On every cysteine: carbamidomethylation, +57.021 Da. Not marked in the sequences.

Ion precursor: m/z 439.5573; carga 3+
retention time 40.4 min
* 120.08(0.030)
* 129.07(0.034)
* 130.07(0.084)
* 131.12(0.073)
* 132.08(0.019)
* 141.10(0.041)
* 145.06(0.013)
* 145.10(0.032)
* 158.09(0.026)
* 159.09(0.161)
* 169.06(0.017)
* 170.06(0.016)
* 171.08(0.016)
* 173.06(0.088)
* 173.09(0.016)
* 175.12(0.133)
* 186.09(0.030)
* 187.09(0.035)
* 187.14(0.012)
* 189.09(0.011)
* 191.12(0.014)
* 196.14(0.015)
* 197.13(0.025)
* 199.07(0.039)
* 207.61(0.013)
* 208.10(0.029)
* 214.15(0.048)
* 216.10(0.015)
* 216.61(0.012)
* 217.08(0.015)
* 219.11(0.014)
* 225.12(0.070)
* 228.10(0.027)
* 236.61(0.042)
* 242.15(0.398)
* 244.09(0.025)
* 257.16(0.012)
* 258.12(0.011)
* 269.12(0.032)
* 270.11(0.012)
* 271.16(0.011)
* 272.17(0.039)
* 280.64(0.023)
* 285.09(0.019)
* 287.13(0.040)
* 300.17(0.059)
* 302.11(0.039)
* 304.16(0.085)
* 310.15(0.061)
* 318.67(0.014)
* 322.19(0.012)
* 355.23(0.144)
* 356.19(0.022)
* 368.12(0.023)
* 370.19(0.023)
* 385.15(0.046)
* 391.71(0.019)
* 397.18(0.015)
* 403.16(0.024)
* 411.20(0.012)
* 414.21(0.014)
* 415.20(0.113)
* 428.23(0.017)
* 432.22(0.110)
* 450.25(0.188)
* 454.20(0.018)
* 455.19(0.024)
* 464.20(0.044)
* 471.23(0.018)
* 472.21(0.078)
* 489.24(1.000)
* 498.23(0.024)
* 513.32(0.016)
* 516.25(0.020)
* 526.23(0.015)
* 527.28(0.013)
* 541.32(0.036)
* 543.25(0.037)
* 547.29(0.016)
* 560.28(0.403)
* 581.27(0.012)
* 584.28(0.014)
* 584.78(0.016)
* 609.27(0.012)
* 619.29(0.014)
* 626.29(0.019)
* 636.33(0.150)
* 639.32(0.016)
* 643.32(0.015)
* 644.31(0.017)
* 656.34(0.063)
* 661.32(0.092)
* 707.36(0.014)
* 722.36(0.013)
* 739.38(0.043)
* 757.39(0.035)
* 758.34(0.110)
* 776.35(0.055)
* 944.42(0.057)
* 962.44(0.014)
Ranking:
1. LQLWDTAGQER, probability 35%
2. LQIWDTAGQER, probability 35%
3. IQLWDTAGQER, probability 15%
4. IQIWDTAGQER, probability 15%
Assignments for the first candidate:
* 129.07 = internal-AG
* 145.10 = internal-TA-CO
* 158.09 = y1-NH3
* 159.09 = imm W
* 173.09 = internal-TA
* 175.12 = y1
* 186.09 = internal-GQ
* 189.09 = internal-DT-CO
* 199.07 = internal-DT-H2O
* 207.61 = y3-H2O++
* 214.15 = a2
* 216.61 = y3++
* 217.08 = internal-DT
* 225.12 = b2-NH3
* 236.61 = y4-NH3++
* 242.15 = b2
* 272.17 = internal-LW-CO
* 280.64 = y5++
* 287.13 = y2-NH3
* 300.17 = internal-LW
* 302.11 = internal-WD
* 304.16 = y2
* 355.23 = b3
* 385.15 = internal-WDT-H2O
* 403.16 = internal-WDT
* 414.21 = y3-H2O
* 415.20 = y3-NH3
* 428.23 = internal-QLW
* 432.22 = y3
* 471.23 = y4-H2O
* 472.21 = y4-NH3
* 489.24 = y4
* 513.32 = a4
* 516.25 = internal-LWDT
* 541.32 = b4
* 543.25 = y5-NH3
* 560.28 = y5
* 639.32 = b5-NH3
* 643.32 = y6-H2O
* 656.34 = b5
* 661.32 = y6
* 739.38 = b6-H2O
* 757.39 = b6
* 758.34 = y7-H2O
* 776.35 = y7
* 944.42 = y8-H2O
* 962.44 = y8

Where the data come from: The sample analysed here came from Homo sapiens. Digestion enzyme: trypsin. Fragmentation used: HCD.